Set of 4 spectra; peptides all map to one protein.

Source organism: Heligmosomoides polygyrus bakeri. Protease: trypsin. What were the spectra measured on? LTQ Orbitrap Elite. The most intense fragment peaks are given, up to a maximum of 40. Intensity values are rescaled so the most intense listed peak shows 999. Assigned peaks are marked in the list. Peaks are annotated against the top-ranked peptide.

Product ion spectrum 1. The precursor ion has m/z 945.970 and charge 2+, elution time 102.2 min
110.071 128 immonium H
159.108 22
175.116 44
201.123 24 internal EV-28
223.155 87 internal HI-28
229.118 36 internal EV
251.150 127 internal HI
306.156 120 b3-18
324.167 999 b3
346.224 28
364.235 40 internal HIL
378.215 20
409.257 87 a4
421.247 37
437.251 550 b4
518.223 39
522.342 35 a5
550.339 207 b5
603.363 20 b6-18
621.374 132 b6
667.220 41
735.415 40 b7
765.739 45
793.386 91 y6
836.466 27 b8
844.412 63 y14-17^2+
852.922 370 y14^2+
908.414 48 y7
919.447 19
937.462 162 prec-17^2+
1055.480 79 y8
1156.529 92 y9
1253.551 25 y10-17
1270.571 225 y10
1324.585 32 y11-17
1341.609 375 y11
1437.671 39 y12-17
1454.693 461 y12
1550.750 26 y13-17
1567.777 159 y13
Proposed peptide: SVHILANTFDNEEVFR
Confidence in the match: firm

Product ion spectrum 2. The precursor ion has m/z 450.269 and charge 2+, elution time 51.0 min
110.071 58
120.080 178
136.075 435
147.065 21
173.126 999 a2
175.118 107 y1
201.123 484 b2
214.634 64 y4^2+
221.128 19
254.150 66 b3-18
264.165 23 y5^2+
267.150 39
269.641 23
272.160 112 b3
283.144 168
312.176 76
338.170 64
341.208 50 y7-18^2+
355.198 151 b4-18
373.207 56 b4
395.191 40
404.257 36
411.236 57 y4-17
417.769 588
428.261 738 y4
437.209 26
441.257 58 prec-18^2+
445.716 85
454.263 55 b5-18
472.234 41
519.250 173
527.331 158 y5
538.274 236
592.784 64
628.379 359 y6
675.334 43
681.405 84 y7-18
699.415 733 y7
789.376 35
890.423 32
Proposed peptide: SLATVPVGR
Confidence in the match: firm

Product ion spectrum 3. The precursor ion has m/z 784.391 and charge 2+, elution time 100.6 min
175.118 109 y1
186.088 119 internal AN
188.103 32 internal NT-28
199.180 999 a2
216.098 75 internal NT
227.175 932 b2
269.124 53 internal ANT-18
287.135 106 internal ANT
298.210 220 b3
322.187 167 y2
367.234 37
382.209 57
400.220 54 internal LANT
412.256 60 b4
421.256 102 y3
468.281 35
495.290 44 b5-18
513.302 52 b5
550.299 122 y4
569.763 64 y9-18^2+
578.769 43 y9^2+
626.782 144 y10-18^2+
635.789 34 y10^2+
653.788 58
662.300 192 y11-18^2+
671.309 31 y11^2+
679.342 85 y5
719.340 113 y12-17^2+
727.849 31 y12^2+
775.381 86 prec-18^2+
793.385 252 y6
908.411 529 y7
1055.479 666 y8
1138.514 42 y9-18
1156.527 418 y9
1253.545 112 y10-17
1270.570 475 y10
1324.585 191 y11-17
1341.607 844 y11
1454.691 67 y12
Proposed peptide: ILANTFDNEEVFR
Confidence in the match: firm

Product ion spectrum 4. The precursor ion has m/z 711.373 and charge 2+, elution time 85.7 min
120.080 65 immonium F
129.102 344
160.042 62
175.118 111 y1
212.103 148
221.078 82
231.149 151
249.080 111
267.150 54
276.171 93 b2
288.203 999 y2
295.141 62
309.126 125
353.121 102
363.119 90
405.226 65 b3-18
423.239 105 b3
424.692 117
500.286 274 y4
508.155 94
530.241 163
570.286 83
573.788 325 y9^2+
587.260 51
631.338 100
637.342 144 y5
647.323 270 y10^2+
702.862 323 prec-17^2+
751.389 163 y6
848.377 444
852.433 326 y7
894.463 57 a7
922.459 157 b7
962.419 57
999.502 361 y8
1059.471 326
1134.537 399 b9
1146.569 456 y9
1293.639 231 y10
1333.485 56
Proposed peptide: KFFFTNHPDLR
Confidence in the match: firm

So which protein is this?
GLOBIN domain-containing protein (HPBE_LOCUS208, A0A183F277).

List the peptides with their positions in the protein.
SLATVPVGR (11-19), KFFFTNHPDLR (30-40), SVHILANTFDNEEVFR (70-85), ILANTFDNEEVFR (73-85).

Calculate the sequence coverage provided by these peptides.
36 of 153 residues covered (24%).